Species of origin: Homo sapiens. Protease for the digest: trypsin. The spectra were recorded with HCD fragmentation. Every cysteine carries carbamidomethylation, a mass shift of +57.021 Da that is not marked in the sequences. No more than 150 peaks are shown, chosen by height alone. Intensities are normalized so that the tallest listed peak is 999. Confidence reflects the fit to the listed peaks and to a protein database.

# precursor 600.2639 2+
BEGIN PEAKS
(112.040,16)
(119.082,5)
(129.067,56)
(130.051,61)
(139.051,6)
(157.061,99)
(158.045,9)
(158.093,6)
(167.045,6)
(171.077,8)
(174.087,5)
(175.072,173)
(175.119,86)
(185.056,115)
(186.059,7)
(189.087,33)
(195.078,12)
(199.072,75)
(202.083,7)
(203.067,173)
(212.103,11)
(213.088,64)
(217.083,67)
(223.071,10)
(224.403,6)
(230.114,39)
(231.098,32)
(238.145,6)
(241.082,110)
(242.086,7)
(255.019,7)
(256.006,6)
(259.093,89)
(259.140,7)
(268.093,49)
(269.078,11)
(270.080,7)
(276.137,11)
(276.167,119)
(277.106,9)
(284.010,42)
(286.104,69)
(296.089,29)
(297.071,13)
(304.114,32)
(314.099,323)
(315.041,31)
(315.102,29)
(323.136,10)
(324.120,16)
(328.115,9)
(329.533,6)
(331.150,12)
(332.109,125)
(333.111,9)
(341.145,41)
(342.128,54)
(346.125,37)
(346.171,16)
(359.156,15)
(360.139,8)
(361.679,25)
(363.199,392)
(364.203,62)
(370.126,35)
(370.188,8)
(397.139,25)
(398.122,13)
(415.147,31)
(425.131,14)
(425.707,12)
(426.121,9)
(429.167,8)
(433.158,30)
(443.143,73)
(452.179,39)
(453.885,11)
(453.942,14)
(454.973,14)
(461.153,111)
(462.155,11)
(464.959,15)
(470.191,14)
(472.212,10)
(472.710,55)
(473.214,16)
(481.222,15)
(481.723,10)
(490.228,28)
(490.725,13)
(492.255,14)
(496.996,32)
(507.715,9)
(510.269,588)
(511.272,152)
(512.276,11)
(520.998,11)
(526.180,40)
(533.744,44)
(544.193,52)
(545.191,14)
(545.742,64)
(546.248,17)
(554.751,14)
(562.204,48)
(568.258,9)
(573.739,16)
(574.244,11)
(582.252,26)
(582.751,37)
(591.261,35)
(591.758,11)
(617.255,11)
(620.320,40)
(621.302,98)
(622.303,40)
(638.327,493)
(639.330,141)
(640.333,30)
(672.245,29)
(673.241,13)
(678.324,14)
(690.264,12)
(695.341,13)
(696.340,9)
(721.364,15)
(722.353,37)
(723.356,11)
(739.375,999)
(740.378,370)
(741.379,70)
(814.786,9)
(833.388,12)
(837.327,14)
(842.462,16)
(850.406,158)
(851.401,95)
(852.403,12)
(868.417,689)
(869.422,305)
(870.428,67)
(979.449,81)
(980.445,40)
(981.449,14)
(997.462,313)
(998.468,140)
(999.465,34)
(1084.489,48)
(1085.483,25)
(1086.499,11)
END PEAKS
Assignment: N(+0.98)SEETQFSTR
P(correct): 99%
Mods: deamidation on N1
Mass error: +2.5 ppm
Explained intensity: 84%
From protein: Cell growth regulator with RING finger domain protein 1 (CGRRF1, Q99675)
Position in protein: 46-55
Taxon: Homo sapiens
Precursor neutral mass: 1198.513 Da
Residues the ladder does not order: none
Explained peaks:
ion	m/z
y1-NH3	158.093
int(ST-H2O)	171.077
a2	175.072
y1	175.119
b2-H2O	185.056
b2-H2O isotope	186.059
int(ST)	189.087
int(SE-H2O)	199.072
b2	203.067
int(TQ-H2O)	212.103
int(ET-H2O)	213.088
int(SE)	217.083
int(TQ)	230.114
int(ET)	231.098
int(EE-H2O)	241.082
int(EE-H2O) isotope	242.086
int(EE)	259.093
y2-NH3	259.140
int(QF)	276.137
y2	276.167
a3	304.114
b3-H2O	314.099
b3-H2O isotope	315.102
int(SEE-H2O)	328.115
b3	332.109
b3 isotope	333.111
int(ETQ-H2O)	341.145
int(EET-H2O)	342.128
int(SEE)	346.125
y3-NH3	346.171
int(ETQ)	359.156
int(EET)	360.139
y6-NH3^2+	361.679
y3	363.199
y3 isotope	364.203
y6^2+	370.188
y7-H2O^2+	425.707
a4	433.158
b4-H2O	443.143
b4	461.153
b4 isotope	462.155
y8-H2O^2+	490.228
y8-H2O^2+ isotope	490.725
y4-H2O	492.255
y4	510.269
y4 isotope	511.272
y4 2nd isotope	512.276
y9-H2O^2+	533.744
b5-H2O	544.193
b5	562.204
precursor-H2O^2+	591.261
precursor-H2O^2+ isotope	591.758
y5-H2O	620.320
y5-NH3	621.302
y5-NH3 isotope	622.303
y5	638.327
y5 isotope	639.330
y5 2nd isotope	640.333
b6-H2O	672.245
b6	690.264
y6-H2O	721.364
y6-NH3	722.353
y6-NH3 isotope	723.356
y6	739.375
y6 isotope	740.378
y6 2nd isotope	741.379
b7	837.327
y7-H2O	850.406
y7	868.417
y7 isotope	869.422
y7 2nd isotope	870.428
y8-H2O	979.449
y8-H2O isotope	980.445
y8-H2O 2nd isotope	981.449
y8	997.462
y8 isotope	998.468
y8 2nd isotope	999.465
y9	1084.489
y9 isotope	1085.483